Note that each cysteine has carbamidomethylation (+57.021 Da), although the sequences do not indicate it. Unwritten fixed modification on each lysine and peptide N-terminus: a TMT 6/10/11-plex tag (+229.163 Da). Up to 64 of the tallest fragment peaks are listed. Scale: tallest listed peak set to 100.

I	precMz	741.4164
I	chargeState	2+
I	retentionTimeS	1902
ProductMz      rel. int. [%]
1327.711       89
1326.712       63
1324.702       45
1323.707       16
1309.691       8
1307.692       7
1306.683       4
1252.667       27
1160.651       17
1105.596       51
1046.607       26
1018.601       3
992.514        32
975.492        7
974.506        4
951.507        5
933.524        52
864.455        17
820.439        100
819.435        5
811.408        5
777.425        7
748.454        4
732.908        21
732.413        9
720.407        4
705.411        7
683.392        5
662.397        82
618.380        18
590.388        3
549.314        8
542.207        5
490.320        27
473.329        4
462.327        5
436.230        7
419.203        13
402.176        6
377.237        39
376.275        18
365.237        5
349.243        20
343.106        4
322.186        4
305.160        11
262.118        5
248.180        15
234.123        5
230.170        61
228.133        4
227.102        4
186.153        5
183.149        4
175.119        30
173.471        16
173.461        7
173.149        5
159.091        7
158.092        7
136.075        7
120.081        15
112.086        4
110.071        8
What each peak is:
- immonium R-NH3, 112.086
- immonium F, 120.081
- y1-NH3, 158.092
- y1, 175.119
- int(IN), 228.133
- whole tag, 230.170
- int(NF-CO), 234.123
- int(NF), 262.118
- y2-NH3, 305.160
- y2, 322.186
- a1, 349.243
- b1, 377.237
- y3-NH3, 419.203
- y3, 436.230
- a2, 462.327
- b2, 490.320
- y4, 549.314
- a3, 590.388
- b3, 618.380
- y5, 662.397
- b4, 705.411
- p-H2O++, 732.413
- p-NH3++, 732.908
- y6, 777.425
- b5, 820.439
- y7, 864.455
- b6, 933.524
- y8-H2O, 974.506
- y8-NH3, 975.492
- y8, 992.514
- b7, 1046.607
- y9, 1105.596
- b8, 1160.651
Peptide: FLQSDLINFR [99%]
Elemental formula: C66[13C]4H109N16[15N]O18
Monoisotopic mass: 1480.8241 Da
Precursor error: -3.9 ppm
Matched intensity: 64%
Cleavages seen: 9 of 9
Taxon: Chaetomium thermophilum
Observed mass: 1480.818 Da

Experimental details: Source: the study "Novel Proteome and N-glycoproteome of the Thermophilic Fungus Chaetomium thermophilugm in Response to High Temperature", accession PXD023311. The sample is from Thermochaetoides thermophila. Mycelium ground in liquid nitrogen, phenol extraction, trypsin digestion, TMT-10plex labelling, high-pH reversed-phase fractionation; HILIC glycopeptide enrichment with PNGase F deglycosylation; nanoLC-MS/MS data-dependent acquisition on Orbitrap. The sample: strain: CGMCC 3.17990; material: mycelium; medium: CCM medium; time: 3 days growth; temperature: 30, 50 and 55 °C mixed in one TMT set; fraction: 4. Digest: trypsin. Mass spectrometer Q Exactive Plus, fragmentation HCD.